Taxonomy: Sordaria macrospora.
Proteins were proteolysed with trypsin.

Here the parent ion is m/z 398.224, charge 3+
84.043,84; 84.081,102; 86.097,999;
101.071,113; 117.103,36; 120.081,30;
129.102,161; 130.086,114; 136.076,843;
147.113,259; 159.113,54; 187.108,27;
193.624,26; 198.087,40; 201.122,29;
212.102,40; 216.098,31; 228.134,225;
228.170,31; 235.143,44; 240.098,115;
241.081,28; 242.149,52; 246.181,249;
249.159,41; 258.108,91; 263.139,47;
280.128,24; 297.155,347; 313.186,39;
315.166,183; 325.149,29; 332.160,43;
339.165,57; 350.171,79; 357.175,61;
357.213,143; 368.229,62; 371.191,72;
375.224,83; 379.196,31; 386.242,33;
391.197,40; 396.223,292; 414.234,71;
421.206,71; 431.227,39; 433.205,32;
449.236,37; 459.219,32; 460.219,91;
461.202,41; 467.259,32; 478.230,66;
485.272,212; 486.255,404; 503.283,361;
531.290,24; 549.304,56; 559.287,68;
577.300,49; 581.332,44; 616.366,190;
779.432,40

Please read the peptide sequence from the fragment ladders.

Precursor: m/z 398.224; charge: 3+; neutral mass: 1191.650 Da.

y series, read from the C-terminus, starting from water plus a proton (19.018):
y1 147.113: +128.095 = K
y2 246.181: +99.068 = V
y3 375.224: +129.043 = E
y4 503.283: +128.059 = Q
y5 616.366: +113.083 = L/I
y6 779.432: +163.066 = Y
Intact peptide (MH+) less the final y ion: 413.23 = a stretch that the mass alone does not identify

b series | from N-terminus | start H+ (1.007):
b2 228.134: +227.127 = a gap consistent with A + R, or L/I + N, or Q + V
b3 315.166: +87.032 = S
b4 414.234: +99.068 = V
b5 577.300: +163.066 = Y

Partial sequence: [227.127 Da]SVYLQEVK. Leu and Ile weigh the same, so both are written L.

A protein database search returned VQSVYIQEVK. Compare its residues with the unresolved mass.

The gap of 227.127 is VQ, calculated 227.127.
The peptide's calculated mass is 1191.650 Da.

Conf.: 99%
Annotation: 84.043 imm(E-H2O); 84.081 imm(K-NH3); 86.097 imm(L/I); 101.071 imm(Q); 129.102 y1-H2O; 130.086 y1-NH3; 136.076 imm(Y); 147.113 y1; 159.113 int. SV-CO; 187.108 int. SV; 198.087 int. QS-H2O; 216.098 int. QS; 228.134 b2; 228.170 y2-H2O; 235.143 int. VY-CO; 240.098 int. QE-H2O; 242.149 int. IQ; 246.181 y2; 258.108 int. QE; 263.139 int. VY; 297.155 b3-H2O; 315.166 b3; 332.160 int. SVY-H2O; 339.165 int. QEV-H2O; 350.171 int. SVY; 357.175 int. QEV; 357.213 y3-H2O; 371.191 int. IQE; 375.224 y3; 386.242 a4; 396.223 b4-H2O; 414.234 b4; 478.230 int. QSVY; 485.272 y4-H2O; 486.255 y4-NH3; 503.283 y4; 549.304 a5; 559.287 b5-H2O; 577.300 b5; 616.366 y5; 779.432 y6